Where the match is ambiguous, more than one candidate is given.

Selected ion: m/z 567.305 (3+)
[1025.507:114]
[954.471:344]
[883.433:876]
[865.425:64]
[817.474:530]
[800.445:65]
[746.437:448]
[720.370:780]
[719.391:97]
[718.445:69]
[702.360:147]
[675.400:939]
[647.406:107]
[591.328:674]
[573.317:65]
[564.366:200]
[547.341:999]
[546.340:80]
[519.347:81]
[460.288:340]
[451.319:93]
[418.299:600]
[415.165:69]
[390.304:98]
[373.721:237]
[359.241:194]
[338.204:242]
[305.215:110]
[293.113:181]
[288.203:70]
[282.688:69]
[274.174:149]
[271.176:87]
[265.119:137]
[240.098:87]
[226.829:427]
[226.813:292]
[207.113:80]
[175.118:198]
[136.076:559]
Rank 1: [TMTpro]-LEQAAYEMTALR, 99%
Elemental formula: C68[13C]7H123N17[15N]2O23S
Calculated monoisotopic mass: 1698.8935 Da
Bonds covered: 11 of 11
Measured neutral mass: 1698.893 Da
Peaks accounted for:
- 175.118: y_1
- 288.203: y_2
- 359.241: y_3
- 460.288: y_4
- 591.328: y_5
- 720.370: y_6
- 883.433: y_7
- 954.471: y_8
- 1025.507: y_9
- 418.299: b_1
- 547.341: b_2
- 675.400: b_3
- 746.437: b_4
- 817.474: b_5
- 271.176: y_2-17
- 573.317: y_5-18
- 702.360: y_6-18
- 865.425: y_7-18
- 800.445: b_5-17
- 390.304: a_1
- 519.347: a_2
- 647.406: a_3
- 718.445: a_4
- 265.119: YE-28 internal
- 293.113: YE internal
- 136.076: imm Y
- 305.215: cleaved tag

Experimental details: Peptides were generated by digestion with trypsin. Instrument for these spectra: Orbitrap Fusion Lumos.